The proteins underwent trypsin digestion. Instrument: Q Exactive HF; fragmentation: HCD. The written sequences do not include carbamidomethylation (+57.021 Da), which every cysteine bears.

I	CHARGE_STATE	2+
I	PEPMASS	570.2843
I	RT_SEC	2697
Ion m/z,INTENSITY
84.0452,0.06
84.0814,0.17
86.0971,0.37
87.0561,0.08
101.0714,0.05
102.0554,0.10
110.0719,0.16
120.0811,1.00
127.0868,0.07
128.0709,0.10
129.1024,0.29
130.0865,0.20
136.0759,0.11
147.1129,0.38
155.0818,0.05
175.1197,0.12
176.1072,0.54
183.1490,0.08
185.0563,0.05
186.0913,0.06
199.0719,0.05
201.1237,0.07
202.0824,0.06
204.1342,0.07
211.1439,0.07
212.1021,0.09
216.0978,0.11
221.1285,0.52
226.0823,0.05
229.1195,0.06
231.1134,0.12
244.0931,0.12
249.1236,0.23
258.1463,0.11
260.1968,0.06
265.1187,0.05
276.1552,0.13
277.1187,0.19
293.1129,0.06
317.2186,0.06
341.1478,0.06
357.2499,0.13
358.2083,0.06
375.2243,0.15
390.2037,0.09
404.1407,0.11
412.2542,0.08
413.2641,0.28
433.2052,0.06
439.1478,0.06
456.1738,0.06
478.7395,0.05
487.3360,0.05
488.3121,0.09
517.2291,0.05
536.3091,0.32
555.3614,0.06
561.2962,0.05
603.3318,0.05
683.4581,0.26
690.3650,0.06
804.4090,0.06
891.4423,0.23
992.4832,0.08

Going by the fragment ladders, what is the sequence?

Given a precursor m/z of 570.2843 and a charge of 2+, the neutral mass equals 1138.554 Da.

y-ion ladder, read starting at the C-terminus, from H2O plus a proton (19.018):
y1 147.1129: +128.0951 = K
y2 276.1552: +129.0423 = E
y3 375.2243: +99.0691 = V
y4 488.3121: +113.0878 = L/I
y5 603.3318: +115.0197 = D
y6 690.3650: +87.0332 = S
y7 804.4090: +114.0440 = N
y8 891.4423: +87.0333 = S
y9 992.4832: +101.0409 = T
Last y ion to MH+: 147.08 = F

Sequence matched: FTSNSDIVEK (theoretical mass 1138.551 Da). Caveat: nothing in these steps tells L from I.

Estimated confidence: very strong
Matched peaks: 84.0452 = immonium E-H2O | 84.0814 = immonium K-NH3 | 86.0971 = immonium L/I | 87.0561 = immonium N | 102.0554 = immonium E | 120.0811 = immonium F | 129.1024 = y1-H2O | 130.0865 = y1-NH3 | 147.1129 = y1 | 201.1237 = int. DI-CO | 202.0824 = int. SN | 221.1285 = a2 | 229.1195 = int. DI | 231.1134 = b2-H2O | 249.1236 = b2 | 258.1463 = y2-H2O | 276.1552 = y2 | 375.2243 = y3 | 404.1407 = int. SNSD | 488.3121 = y4 | 603.3318 = y5 | 690.3650 = y6 | 804.4090 = y7 | 891.4423 = y8 | 992.4832 = y9